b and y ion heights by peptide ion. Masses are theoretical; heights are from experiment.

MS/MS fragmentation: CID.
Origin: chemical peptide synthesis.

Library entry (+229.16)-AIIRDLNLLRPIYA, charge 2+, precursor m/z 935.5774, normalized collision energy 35
301.207(97) <b1>
414.291(194) <b2>
463.255(97) <y4>
480.287(14) <y8++>
513.319(208) <b7++>
527.375(153) <b3>
569.861(83) <b8++>
619.356(69) <y5>
626.403(306) <b9++>
672.393(42) <y11++>
683.477(917) <b4>
704.453(1000) <b10++>
728.935(56) <y12++>
732.440(111) <y6>
752.980(56) <b11++>
785.477(56) <y13++>
798.503(847) <b5>
809.522(181) <b12++>
845.524(125) <y7>
891.054(819) <b13++>
911.588(56) <b6>
959.567(56) <y8>
1025.630(125) <b7>
1072.651(1000) <y9>
1138.715(97) <b8>
1187.678(347) <y10>
1251.799(181) <b9>
1343.779(14) <y11>
1407.900(28) <b10>
1456.863(14) <y12>

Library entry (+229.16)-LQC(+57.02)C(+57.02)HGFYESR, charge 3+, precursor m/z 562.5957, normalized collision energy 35
175.119(97) <y1>
262.151(677) <y2>
343.254(65) <b1>
351.166(32) <y5++>
391.194(65) <y3>
448.206(242) <y7++>
464.720(516) <b5++>
471.313(194) <b2>
493.231(726) <b6++>
528.222(113) <y8++>
554.257(323) <y4>
566.765(48) <b7++>
608.237(65) <y9++>
631.344(177) <b3>
648.297(355) <b8++>
672.266(65) <y10++>
701.325(339) <y5>
712.818(1000) <b9++>
756.334(194) <b10++>
758.347(968) <y6>
791.374(403) <b4>
895.406(129) <y7>
928.433(32) <b5>

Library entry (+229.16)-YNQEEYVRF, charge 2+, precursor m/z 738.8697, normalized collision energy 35
322.187(25) <y2>
393.234(114) <b1>
421.256(25) <y3>
507.276(139) <b2>
584.319(481) <y4>
635.335(152) <b3>
656.330(1000) <b8++>
713.362(279) <y5>
764.378(354) <b4>
842.404(38) <y6>
893.420(583) <b5>
970.463(51) <y7>
1056.484(266) <b6>
1084.506(177) <y8>
1155.552(177) <b7>

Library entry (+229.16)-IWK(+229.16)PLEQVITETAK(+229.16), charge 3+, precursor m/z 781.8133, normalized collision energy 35
343.254(100) <b1>
376.276(200) <y1>
443.799(190) <b3++>
446.271(10) <y6++>
447.313(220) <y2>
529.334(40) <b2>
548.361(490) <y3>
613.389(310) <b6++>
624.356(10) <y9++>
677.403(970) <y4>
726.953(1000) <b8++>
729.424(50) <y11++>
834.018(150) <b10++>
886.591(130) <b3>
891.535(420) <y6>
898.540(190) <b11++>
908.053(110) <y12++>
949.064(210) <b12++>
984.582(60) <b13++>
990.603(110) <y7>
1001.093(290) <y13++>
1096.728(30) <b5>
1118.662(90) <y8>
1225.771(30) <b6>
1247.704(40) <y9>
1353.829(20) <b7>
1452.898(20) <b8>
1457.841(80) <y11>
1565.982(10) <b9>

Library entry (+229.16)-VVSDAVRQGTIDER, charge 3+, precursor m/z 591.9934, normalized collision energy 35
175.119(30) <y1>
304.162(570) <y2>
329.239(20) <b1>
428.307(10) <b2>
478.790(30) <b7++>
542.819(10) <b8++>
571.330(20) <b9++>
572.807(160) <y10++>
621.854(10) <b10++>
630.366(170) <b4>
678.396(20) <b11++>
701.403(20) <b5>
723.371(10) <y13++>
735.909(1000) <b12++>
800.472(110) <b6>

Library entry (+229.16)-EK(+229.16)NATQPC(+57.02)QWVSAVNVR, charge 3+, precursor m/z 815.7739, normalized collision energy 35
359.213(20) <b1>
388.230(50) <y3>
415.760(70) <b3++>
451.279(90) <b4++>
501.803(200) <b5++>
529.791(20) <y9++>
558.336(110) <y5>
565.832(1000) <b6++>
614.359(50) <b7++>
645.368(440) <y6>
658.332(130) <y11++>
694.374(370) <b8++>
716.471(40) <b2>
722.362(10) <y12++>
744.436(490) <y7>
758.403(300) <b9++>
772.886(30) <y13++>
830.514(50) <b3>
851.443(310) <b10++>
865.426(10) <y15++>
900.977(160) <b11++>
901.551(210) <b4>
930.516(340) <y8>
944.493(50) <b12++>
980.012(40) <b13++>
1002.598(110) <b5>
1029.546(70) <b14++>
1044.055(40) <y16++>
1058.574(160) <y9>
1086.567(80) <b15++>
1130.657(420) <b6>
1136.101(140) <b16++>
1218.605(60) <y10>
1315.658(490) <y11>
1387.740(10) <b8>
1443.716(30) <y12>
1544.764(10) <y13>

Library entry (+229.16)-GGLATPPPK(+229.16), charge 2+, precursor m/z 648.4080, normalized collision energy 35
287.192(20) <b1>
334.221(10) <y4++>
344.213(70) <b2>
376.276(220) <y1>
457.297(230) <b3>
473.328(330) <y2>
505.316(10) <y8++>
528.334(430) <b4>
570.381(330) <y3>
629.382(850) <b5>
667.434(1000) <y4>
726.435(30) <b6>
768.482(160) <y5>
839.519(70) <y6>
952.603(20) <y7>
1009.624(10) <y8>

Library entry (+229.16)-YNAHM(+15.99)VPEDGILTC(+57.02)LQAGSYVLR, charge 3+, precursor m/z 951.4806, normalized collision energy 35
288.203(20) <y2>
358.190(112) <b4++>
387.271(51) <y3>
393.234(20) <b1>
431.708(286) <b5++>
447.246(31) <y8++>
481.242(245) <b6++>
507.276(82) <b2>
529.768(41) <b7++>
550.335(184) <y4>
578.314(224) <b3>
583.803(31) <y10++>
594.289(92) <b8++>
634.327(51) <y11++>
637.367(163) <y5>
651.803(745) <b9++>
680.314(582) <b10++>
690.869(153) <y12++>
694.388(673) <y6>
715.372(296) <b4>
736.856(1000) <b11++>
747.411(51) <y13++>
765.425(714) <y7>
775.922(82) <y14++>
793.398(847) <b12++>
833.435(51) <y15++>
843.922(224) <b13++>
862.408(347) <b5>
893.484(704) <y8>
897.956(408) <y16++>
923.937(337) <b14++>
961.476(755) <b6>
980.479(326) <b15++>
996.017(82) <y18++>
1006.568(469) <y9>
1044.508(714) <b16++>
1058.529(71) <b7>
1069.535(51) <y19++>
1080.027(714) <b17++>
1108.537(214) <b18++>
1138.064(92) <y20++>
1152.053(112) <b19++>
1166.599(602) <y10>
1173.583(51) <y21++>
1187.572(51) <b8>
1230.604(31) <y22++>
1233.585(122) <b20++>
1267.646(908) <y11>
1283.119(112) <b21++>
1302.599(163) <b9>
1339.661(286) <b22++>
1359.620(31) <b10>
1380.730(623) <y12>
1472.704(71) <b11>
1493.814(31) <y13>
1550.836(245) <y14>
1585.788(51) <b12>
1665.863(51) <y15>
1686.836(10) <b13>
1794.906(20) <y16>
1891.958(143) <y17>
1991.027(10) <y18>

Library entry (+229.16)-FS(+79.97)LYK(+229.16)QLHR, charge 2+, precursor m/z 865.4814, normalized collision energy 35
312.178(20) <y2>
377.239(120) <b1>
425.262(30) <y3>
537.325(20) <y6++>
544.237(20) <b2>
553.320(60) <y4>
593.867(40) <y7++>
653.354(20) <b6++>
657.321(10) <b3>
677.366(1000) <y8++>
778.426(50) <b8++>
820.384(120) <b4>
910.578(70) <y5>
1073.642(70) <y6>
1177.642(50) <b5>
1186.726(160) <y7>
1305.701(20) <b6>
1353.724(30) <y8>
1418.785(30) <b7>
1555.844(100) <b8>

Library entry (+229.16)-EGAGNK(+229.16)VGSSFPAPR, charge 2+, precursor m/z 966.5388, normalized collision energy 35
343.209(10) <y3>
359.213(80) <b1>
416.234(60) <b2>
440.262(150) <y4>
459.246(30) <y9++>
487.271(80) <b3>
544.293(40) <b4>
557.835(30) <b7++>
586.345(20) <b8++>
587.330(90) <y5>
629.861(50) <b9++>
637.875(50) <y10++>
658.336(60) <b5>
673.377(80) <b10++>
674.362(60) <y6>
694.896(50) <y11++>
723.407(130) <y12++>
746.912(170) <b11++>
758.925(110) <y13++>
761.394(80) <y7>
787.436(1000) <y14++>
795.438(60) <b12++>
818.416(330) <y8>
830.957(200) <b13++>
879.483(170) <b14++>
917.484(180) <y9>
1015.594(170) <b6>
1114.662(180) <b7>
1171.684(60) <b8>
1258.716(70) <b9>
1274.742(90) <y10>
1345.748(120) <b10>
1388.785(50) <y11>
1445.806(120) <y12>
1492.816(200) <b11>
1516.843(40) <y13>
1573.865(170) <y14>
1660.906(140) <b13>
1757.959(90) <b14>